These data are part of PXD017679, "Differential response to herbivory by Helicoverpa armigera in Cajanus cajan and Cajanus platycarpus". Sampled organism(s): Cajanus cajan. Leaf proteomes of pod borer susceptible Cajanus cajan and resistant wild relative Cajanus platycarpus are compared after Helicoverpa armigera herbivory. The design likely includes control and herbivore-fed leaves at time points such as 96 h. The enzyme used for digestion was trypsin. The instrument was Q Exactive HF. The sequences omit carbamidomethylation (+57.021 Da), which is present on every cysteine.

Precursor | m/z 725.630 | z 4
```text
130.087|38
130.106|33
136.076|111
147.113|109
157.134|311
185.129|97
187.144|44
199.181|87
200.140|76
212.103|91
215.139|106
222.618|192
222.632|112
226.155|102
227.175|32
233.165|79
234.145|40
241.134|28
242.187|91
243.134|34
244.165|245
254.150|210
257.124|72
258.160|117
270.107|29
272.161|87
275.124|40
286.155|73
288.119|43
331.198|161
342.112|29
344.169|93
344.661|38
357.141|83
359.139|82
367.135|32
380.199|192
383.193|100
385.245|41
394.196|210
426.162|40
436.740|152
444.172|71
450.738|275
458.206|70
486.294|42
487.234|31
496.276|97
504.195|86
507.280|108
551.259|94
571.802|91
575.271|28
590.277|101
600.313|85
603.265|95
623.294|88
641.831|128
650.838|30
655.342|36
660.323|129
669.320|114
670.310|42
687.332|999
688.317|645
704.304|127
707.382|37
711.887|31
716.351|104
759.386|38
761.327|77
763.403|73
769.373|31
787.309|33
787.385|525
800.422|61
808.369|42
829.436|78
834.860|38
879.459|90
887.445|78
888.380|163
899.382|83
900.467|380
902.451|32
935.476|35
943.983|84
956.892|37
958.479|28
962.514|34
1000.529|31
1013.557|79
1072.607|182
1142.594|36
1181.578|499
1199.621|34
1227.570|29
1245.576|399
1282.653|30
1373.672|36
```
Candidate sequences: {"ALNDHHVLLEGTLLKPNM[+15.9949]VTPGSDSPK": "99%"}
Formula: C126H207N35O41S
Bond coverage: 19 of 26
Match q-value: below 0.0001
Species: Cajanus cajan
Residues the ladder does not order: A1-L2, N3-D4, P16-M18, V19-T20, G22-D24
Labelled peaks:
y(1)-NH3	130.087
y(1)	147.113
a(2)	157.134
b(2)	185.129
internal TL-CO	187.144
internal LL-CO	199.181
internal PN	212.103
internal TL	215.139
y(2)-H2O	226.155
internal LL	227.175
internal LK	242.187
internal LE	243.134
y(2)	244.165
internal GTL-H2O	254.150
internal EGT-H2O	270.107
internal GTL	272.161
internal HH	275.124
internal EGT	288.119
y(3)	331.198
y(7)(2+)	344.169
b(6)(2+)	344.661
internal PGSD	357.141
internal PNM[+15.9949]	359.139
internal NDH	367.135
internal GTLL	385.245
b(7)(2+)	394.196
internal PGSDS	444.172
b(8)(2+)	450.738
internal PNM[+15.9949]V	458.206
internal KPNM[+15.9949]	487.234
internal NDHH	504.195
b(9)(2+)	507.280
b(5)	551.259
b(10)(2+)	571.802
y(6)	590.277
b(11)(2+)	600.313
y(12)(2+)	623.294
b(12)-H2O(2+)	641.831
b(12)(2+)	650.838
a(6)	660.323
y(7)-H2O	669.320
b(6)-H2O	670.310
y(7)	687.332
b(6)	688.317
b(13)(2+)	707.382
a(7)	759.386
b(7)-H2O	769.373
b(7)	787.385
y(15)(2+)	800.422
y(23)(3+)	829.436
y(17)(2+)	879.459
y(9)	887.445
b(8)	900.467
y(18)-NH3(2+)	935.476
y(18)(2+)	943.983
y(19)(2+)	1000.529
b(9)	1013.557
b(10)	1142.594
y(12)-CH4SO	1181.578
b(11)	1199.621
y(12)-H2O	1227.570
y(12)	1245.576
b(12)-H2O	1282.653
y(13)	1373.672